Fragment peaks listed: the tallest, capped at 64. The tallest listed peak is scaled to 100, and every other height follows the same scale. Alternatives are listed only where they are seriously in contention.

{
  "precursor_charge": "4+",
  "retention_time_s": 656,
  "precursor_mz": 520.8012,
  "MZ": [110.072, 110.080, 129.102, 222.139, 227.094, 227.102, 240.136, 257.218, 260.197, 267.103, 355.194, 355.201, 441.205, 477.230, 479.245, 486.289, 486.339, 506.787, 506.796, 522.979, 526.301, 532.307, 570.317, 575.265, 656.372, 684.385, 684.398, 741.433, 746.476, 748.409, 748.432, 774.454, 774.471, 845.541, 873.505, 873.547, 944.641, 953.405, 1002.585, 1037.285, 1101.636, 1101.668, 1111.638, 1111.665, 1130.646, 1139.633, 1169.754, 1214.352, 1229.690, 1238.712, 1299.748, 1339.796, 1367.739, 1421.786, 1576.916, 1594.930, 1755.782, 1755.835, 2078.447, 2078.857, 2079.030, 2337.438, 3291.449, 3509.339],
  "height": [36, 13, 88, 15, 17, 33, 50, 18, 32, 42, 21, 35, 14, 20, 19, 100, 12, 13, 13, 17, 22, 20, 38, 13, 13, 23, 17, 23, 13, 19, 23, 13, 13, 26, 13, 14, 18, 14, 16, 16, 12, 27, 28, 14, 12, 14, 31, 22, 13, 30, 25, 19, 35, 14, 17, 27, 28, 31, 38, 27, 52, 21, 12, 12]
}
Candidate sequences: {"HEVKLRNYVVEKVPEKL": 0.90}
Modifications: none
Formula: C95H158N26O26
Error: -4.0 ppm
Bond coverage: 6 of 16
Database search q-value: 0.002
Protein match: L-amino-acid oxidase (IL4I1, Q96RQ9)
Residues: 150-166
Fragment matches: 110.072 (H immonium), 260.197 (y2+), 486.289 (y4+), 532.307 (b13+++), 570.317 (b9++), 684.385 (b11++), 748.432 (b12++), 1111.638 (a9+), 1139.633 (b9+), 1238.712 (b10+), 1299.748 (y11-H2O+), 1367.739 (b11+), 1576.916 (b13-H2O+), 1594.930 (b13+)

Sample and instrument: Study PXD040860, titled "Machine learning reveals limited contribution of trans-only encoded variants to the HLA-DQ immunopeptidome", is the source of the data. The origin of the sample is Homo sapiens. Sample conditions: run type: fraction series; strain: IHW09004; material: HLA-homozygous B lymphoblastoid cells; medium: RPMI with 15% fetal bovine serum and sodium pyruvate; extract: HLA-DQ-bound peptides (SPVL3 antibody affinity eluate); fraction: RP-HPLC fraction 20. Digestion: none; peptides measured without protease treatment. The mass spectrometer used for acquisition was TripleTOF 5600.